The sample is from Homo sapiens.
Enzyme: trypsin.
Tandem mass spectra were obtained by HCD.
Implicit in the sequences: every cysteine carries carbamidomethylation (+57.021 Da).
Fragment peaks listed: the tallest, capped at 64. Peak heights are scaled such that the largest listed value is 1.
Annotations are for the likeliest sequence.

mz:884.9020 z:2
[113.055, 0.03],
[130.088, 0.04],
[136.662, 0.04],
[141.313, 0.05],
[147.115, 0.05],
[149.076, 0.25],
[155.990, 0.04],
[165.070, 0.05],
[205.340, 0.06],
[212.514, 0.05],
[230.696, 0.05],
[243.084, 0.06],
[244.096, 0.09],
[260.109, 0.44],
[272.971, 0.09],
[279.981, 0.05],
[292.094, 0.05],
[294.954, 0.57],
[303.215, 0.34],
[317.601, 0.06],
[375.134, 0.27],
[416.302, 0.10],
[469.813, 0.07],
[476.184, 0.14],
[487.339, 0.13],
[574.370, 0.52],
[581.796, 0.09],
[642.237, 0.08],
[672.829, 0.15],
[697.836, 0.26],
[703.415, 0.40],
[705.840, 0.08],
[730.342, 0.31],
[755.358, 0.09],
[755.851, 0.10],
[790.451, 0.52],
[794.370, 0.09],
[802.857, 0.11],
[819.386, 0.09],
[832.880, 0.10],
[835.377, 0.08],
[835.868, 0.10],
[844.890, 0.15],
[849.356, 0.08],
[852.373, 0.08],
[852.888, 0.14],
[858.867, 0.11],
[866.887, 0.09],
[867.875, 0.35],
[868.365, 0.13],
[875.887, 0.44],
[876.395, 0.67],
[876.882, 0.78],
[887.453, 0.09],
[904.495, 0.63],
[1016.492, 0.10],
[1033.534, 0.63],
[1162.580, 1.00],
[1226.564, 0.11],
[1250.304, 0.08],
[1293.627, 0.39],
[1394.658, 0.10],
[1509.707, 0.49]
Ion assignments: y1-NH3 at 130.088, y1 at 147.115, b2-NH3 at 243.084, internal QD at 244.096, b2 at 260.109, y2 at 303.215, b3 at 375.134, y3 at 416.302, b4 at 476.184, y4 at 487.339, y5 at 574.370, y10²⁺ at 581.796, y12²⁺ at 697.836, y6 at 703.415, y13²⁺ at 755.358, y7 at 790.451, b14-H2O²⁺ at 802.857, y14²⁺ at 819.386, parent-H2O²⁺ at 875.887, parent-NH3²⁺ at 876.395, y8-NH3 at 887.453, y8 at 904.495, y9-NH3 at 1016.492, y9 at 1033.534, y10 at 1162.580, y11 at 1293.627, y12 at 1394.658, y13 at 1509.707
Plausible peptides:
- MQDTMEENSESALRK | 0.99
Modified residues: none
Formula: C69H117N21O29S2
Theoretical neutral mass: 1767.7767 Da
Mass error: +7.2 ppm
Backbone bonds with an ion: 14 of 14
Protein's organism: Homo sapiens
Neutral mass: 1767.789 Da
Residues whose order the peaks leave open: none